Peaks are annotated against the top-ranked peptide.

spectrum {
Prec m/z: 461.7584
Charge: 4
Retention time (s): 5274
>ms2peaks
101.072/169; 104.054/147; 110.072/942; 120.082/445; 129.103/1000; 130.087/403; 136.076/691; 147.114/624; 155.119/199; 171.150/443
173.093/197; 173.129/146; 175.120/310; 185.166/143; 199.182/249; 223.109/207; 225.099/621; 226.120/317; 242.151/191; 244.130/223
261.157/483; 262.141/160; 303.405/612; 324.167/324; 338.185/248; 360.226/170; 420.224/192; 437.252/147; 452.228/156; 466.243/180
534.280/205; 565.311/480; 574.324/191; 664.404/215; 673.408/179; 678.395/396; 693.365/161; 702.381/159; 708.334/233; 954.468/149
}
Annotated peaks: 147.11 -> y1, 261.16 -> y2, 360.23 -> y3, 574.32 -> y5, 702.38 -> y6, 420.22 -> y7++, 954.47 -> y8, 534.28 -> y9++, 324.17 -> b3, 437.25 -> b4, 565.31 -> b5, 678.40 -> b6, 693.37 -> b12++, 129.10 -> y1-H2O, 130.09 -> y1-NH3, 244.13 -> y2-NH3, 225.10 -> int(SH), 242.15 -> int(LQ), 338.19 -> int(SHL), 466.24 -> int(SHLQ), 101.07 -> imm Q, 110.07 -> imm H
Peptide matches:
1. VSHLQLVLDHQDVVNK | 99%
Modifications: none | Mass error: +5.0 ppm | Backbone bonds with an ion: 13 of 15 | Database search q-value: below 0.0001 | From protein: NAD kinase 2, mitochondrial (Nadk2, A0A0B4KEG0) | Location: 256-271 | Organism: Drosophila melanogaster | Neutral mass: 1843.004 Da

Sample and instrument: Sample source (organism): Drosophila melanogaster. Digestion: trypsin. Fragmentation by HCD.